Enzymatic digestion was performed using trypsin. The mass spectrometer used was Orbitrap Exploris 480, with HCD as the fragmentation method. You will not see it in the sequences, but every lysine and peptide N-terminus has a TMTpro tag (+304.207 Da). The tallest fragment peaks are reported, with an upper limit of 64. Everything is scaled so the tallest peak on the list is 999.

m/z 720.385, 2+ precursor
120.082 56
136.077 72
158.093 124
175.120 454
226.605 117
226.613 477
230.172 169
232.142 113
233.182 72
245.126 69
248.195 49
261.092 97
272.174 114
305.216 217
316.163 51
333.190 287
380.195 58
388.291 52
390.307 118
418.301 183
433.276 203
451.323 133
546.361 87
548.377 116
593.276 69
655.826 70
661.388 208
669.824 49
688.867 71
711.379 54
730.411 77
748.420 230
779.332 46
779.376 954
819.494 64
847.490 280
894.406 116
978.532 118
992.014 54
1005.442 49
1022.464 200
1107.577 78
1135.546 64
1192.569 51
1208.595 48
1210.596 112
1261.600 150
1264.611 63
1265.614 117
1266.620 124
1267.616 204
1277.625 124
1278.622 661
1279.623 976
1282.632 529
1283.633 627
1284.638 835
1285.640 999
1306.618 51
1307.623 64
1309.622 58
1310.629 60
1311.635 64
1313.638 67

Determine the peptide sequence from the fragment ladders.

Precursor (2+) at m/z 720.385: neutral mass 1438.755 Da.

y ions read from the C-terminal end; the starting point is water plus a proton (19.018):
y1 175.120: +156.102 = R
y3 333.190: +158.070 = perhaps A + S, or G + T (order unknown)
y5 593.276: +260.086 = perhaps E + M (order unknown)
y7 779.376: +186.100 = perhaps S + V (order unknown)
y8 894.406: +115.030 = D
y9 1022.464: +128.058 = Q
Spacing between the final y ion and MH+: 417.30 = L/I with the terminal +304.21

b ladder from the N-terminus, baseline proton = 1.007:
b1 418.301: +417.294 = L/I with the terminal +304.21
b2 546.361: +128.060 = Q
b3 661.388: +115.027 = D
b4 748.420: +87.032 = S
b5 847.490: +99.070 = V
b6 978.532: +131.042 = M
b7 1107.577: +129.045 = E
Spacing between the final b ion and MH+ minus water: 314.18 = a stretch of undetermined residues

So far the sequence reads LQDSVME<gap 158.070>R, with masses in place of the unread parts. Leu and Ile weigh the same, so both are written L.

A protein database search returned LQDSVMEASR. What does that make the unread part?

158.070: AS, 158.069 by calculation
The peptide's calculated mass is 1438.741 Da.

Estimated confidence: high
What each peak is: 158.093 y1-NH3 | 175.120 y1 | 245.126 y2-NH3 | 305.216 whole tag | 316.163 y3-NH3 | 333.190 y3 | 390.307 a1 | 418.301 b1 | 546.361 b2 | 593.276 y5 | 661.388 b3 | 711.379 precursor-H2O²⁺ | 730.411 b4-H2O | 748.420 b4 | 779.376 y7 | 819.494 a5 | 847.490 b5 | 894.406 y8 | 978.532 b6 | 1005.442 y9-NH3 | 1022.464 y9 | 1107.577 b7